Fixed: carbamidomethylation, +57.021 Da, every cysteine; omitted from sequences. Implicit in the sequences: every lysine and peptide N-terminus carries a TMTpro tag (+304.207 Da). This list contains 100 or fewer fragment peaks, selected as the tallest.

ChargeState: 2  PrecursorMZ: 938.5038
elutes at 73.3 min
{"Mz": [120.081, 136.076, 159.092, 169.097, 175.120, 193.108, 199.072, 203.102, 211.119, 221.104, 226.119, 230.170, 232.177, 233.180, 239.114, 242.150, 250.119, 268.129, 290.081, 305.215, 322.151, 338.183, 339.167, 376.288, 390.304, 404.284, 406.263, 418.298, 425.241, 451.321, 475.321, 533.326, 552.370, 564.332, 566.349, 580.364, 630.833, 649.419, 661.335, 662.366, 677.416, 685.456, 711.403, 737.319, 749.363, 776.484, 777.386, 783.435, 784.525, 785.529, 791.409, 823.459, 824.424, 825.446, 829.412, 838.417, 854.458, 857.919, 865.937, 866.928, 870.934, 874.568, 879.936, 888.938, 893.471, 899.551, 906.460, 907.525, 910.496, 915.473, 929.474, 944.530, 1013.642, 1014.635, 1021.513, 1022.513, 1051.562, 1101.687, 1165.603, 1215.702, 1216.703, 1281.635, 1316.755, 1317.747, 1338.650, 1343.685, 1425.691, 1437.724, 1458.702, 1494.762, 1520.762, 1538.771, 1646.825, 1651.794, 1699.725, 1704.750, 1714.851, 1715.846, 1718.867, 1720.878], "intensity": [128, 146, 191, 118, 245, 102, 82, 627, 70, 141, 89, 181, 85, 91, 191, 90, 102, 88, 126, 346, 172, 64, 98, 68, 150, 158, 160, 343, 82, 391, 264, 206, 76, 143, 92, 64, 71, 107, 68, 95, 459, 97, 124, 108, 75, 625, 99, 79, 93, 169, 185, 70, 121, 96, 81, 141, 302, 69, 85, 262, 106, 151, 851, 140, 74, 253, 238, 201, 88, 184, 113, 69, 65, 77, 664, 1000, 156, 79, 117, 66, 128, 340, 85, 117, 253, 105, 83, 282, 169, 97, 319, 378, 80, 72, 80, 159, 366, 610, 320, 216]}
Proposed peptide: LDEEFLNMEK (strong)
Mods: only the fixed ones
Calculated monoisotopic mass: 1874.9945 Da
Backbone bonds with an ion: 8 of 9
Taxon: Mus musculus
Precursor neutral mass: 1874.993 Da
Ions assigned:
  120.081 immonium F
  305.215 cleaved tag
  390.304 a1
  418.298 b1
  451.321 y1
  533.326 b2
  580.364 y2
  662.366 b3
  711.403 y3
  791.409 b4
  825.446 y4
  1051.562 b6
  1165.603 b7
  1343.685 y8
  1425.691 b9
  1458.702 y9

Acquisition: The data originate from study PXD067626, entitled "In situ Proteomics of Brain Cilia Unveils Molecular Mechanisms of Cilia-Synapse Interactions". Species sampled: Mus musculus. Experimental condition: extract: streptavidin-enriched biotinylated proteins; fraction: fraction 5. The protein sample was treated with trypsin for digestion. Fragmentation type: HCD.